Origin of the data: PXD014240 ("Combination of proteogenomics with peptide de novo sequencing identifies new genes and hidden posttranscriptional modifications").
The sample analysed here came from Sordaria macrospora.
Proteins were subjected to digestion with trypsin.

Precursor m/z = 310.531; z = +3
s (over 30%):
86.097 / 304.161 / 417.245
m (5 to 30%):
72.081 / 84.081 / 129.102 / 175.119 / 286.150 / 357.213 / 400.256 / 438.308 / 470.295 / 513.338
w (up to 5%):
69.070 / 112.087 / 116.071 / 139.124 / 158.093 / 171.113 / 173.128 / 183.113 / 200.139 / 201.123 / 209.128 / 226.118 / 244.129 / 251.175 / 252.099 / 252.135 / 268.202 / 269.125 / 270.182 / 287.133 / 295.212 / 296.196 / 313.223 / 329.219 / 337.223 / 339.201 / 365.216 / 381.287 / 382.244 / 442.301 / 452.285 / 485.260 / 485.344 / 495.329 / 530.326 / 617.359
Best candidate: LSKAILER, 0.99
Formula: C41H76N12O12
Calculated mass: 928.5706 Da
Cleavages seen: 6 of 7
From protein: Dihydroneopterin aldolase/epimerase domain-containing protein (SMACR_04808, A0A8S8ZRG6)
Position in protein: 80-87
Taxon: Sordaria macrospora
Observed mass: 928.571 Da
Cleavage: one end was not made by the enzyme
Residues whose order the peaks leave open: L1-S2
Peak assignments: 84.081 = imm K-NH3, 86.097 = imm L/I, 112.087 = imm R-NH3, 158.093 = y1-NH3, 173.128 = a2, 175.119 = y1, 183.113 = b2-H2O, 200.139 = KA internal, 201.123 = b2, 209.128 = y3++, 286.150 = y2-H2O, 287.133 = y2-NH3, 304.161 = y2, 313.223 = KAI internal, 329.219 = b3, 382.244 = b4-H2O, 400.256 = b4, 417.245 = y3, 485.344 = a5, 495.329 = b5-H2O, 513.338 = b5, 530.326 = y4